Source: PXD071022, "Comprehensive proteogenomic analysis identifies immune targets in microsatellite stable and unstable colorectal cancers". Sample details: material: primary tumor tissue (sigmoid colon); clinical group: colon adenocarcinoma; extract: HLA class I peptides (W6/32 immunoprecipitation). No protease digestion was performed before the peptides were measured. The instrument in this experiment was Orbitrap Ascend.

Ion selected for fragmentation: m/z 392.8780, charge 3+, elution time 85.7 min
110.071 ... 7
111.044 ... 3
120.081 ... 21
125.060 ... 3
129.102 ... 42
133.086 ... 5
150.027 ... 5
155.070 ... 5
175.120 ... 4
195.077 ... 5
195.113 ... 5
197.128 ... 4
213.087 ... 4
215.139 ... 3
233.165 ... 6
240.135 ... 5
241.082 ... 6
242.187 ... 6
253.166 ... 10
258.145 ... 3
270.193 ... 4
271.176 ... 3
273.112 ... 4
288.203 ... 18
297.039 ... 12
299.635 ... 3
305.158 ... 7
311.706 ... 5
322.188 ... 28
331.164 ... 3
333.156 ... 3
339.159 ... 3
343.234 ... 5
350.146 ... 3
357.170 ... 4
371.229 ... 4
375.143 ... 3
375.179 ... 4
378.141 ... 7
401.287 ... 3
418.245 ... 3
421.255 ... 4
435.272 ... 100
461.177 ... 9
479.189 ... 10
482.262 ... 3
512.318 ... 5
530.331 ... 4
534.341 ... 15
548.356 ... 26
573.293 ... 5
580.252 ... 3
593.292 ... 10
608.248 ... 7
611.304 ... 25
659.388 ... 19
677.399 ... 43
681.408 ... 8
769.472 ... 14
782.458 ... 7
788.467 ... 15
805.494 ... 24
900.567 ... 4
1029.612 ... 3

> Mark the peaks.
y2 288.203
y3 435.272
y4 534.341
y5 681.408
y6 782.458
y2-H2O 270.193
y2-NH3 271.176
y3-NH3 418.245
b2-NH3 241.082
b3-NH3 378.141
b4-NH3 479.189
Imm-H 110.071
Imm-F 120.081

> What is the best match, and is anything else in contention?
QEHTFVFRL, confident

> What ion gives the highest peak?
The m/z 435.272 peak is y3, meaning the last 3 residues (FRL), charge 1+.

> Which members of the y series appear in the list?
y2, y3, y4, y5 and y6.